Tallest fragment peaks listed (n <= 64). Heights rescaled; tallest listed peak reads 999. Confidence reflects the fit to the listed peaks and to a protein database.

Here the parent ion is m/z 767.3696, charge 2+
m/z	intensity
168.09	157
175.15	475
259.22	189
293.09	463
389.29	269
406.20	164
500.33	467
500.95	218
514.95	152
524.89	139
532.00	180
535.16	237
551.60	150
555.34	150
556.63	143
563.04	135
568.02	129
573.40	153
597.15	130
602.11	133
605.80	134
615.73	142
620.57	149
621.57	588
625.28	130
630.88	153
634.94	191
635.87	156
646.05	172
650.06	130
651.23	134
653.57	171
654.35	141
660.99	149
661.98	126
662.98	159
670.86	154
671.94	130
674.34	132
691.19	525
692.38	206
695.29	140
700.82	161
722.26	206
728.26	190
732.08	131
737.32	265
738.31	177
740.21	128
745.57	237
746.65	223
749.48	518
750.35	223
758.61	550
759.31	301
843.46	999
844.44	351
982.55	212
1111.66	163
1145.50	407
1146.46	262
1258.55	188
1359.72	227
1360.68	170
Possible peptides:
- M(diox)ELERPGGNEITR (80%)
- anything else (20%)
Observed mass: 1532.725 Da
Annotated peaks: [(175.15, "y1"), (293.09, "b2"), (389.29, "y3"), (406.20, "b3"), (500.33, "y9++ or y4-H2O"), (535.16, "b4"), (573.40, "b10++"), (621.57, "y11++"), (674.34, "b5-NH3"), (691.19, "b5"), (692.38, "b5 isotope"), (758.61, "precursor-H2O++"), (759.31, "precursor-NH3++"), (843.46, "y8"), (844.44, "y8 isotope"), (982.55, "y9-NH3"), (1145.50, "b10"), (1146.46, "b10 isotope"), (1258.55, "b11"), (1359.72, "b12"), (1360.68, "b12 isotope")]

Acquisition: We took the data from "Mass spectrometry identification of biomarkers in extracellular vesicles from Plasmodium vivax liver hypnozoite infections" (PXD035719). The digestion used trypsin. Peptides were fragmented with HCD and the spectra were recorded on Orbitrap Fusion Lumos. Low-resolution MS/MS; allow 0.5 m/z on fragment masses.